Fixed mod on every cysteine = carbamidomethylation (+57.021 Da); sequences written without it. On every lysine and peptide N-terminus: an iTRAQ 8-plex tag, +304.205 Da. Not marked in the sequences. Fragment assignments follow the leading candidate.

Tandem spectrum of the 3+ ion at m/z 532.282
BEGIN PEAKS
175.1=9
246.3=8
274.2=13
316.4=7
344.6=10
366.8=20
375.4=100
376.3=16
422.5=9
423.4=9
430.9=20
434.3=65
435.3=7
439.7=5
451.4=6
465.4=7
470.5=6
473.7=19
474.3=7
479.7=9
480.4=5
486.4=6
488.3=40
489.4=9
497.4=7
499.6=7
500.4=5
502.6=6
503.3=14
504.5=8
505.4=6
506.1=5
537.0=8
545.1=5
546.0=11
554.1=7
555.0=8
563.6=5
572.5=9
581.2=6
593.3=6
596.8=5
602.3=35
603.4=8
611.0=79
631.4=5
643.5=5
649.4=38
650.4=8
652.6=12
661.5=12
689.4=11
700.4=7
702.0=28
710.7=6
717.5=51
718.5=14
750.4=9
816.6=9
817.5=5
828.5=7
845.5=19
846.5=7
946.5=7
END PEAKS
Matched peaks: [(175.1, "y1"), (274.2, "y2"), (375.4, "y3"), (488.3, "y4"), (717.5, "y6"), (845.5, "y7"), (946.5, "y8"), (473.7, "y8++"), (581.2, "y10++"), (434.3, "b1"), (649.4, "b3"), (750.4, "b4"), (497.4, "b6++"), (611.0, "b8++"), (661.5, "b9++"), (700.4, "y6-NH3"), (828.5, "y7-NH3"), (572.5, "y10-H2O++"), (503.3, "b2-H2O"), (631.4, "b3-H2O"), (430.9, "b5-H2O++"), (652.6, "b9-H2O++"), (702.0, "b10-H2O++"), (602.3, "y5 or b8-H2O++"), (376.3, "y3 isotope"), (435.3, "b1 isotope"), (489.4, "y4 isotope"), (650.4, "b3 isotope"), (718.5, "y6 isotope"), (846.5, "y7 isotope")]
ID: ESQTQDNITVR
Probability: 99%
Other candidates: none in contention
Mods: only the fixed ones; Molecular formula: C58[13C]7H111N20[15N]O25; Monoisotopic mass: 1593.8265 Da; Bond coverage: 9 of 10; Protein: Regulator of nonsense transcripts 1 (Upf1, A0A0U1RS25); Residues: 317-327; Precursor neutral mass: 1593.824 Da; Residues whose order the peaks leave open: S2-Q3

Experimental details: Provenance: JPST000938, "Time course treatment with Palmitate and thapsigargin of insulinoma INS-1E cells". The sample material stems from Rattus rattus. The sample: material: INS-1E insulinoma cells; strain: INS-1E. Digest: trypsin. Mass spectrometer LTQ Orbitrap Velos, fragmentation CID. Fragments were measured at unit resolution, so match them within 0.5 m/z.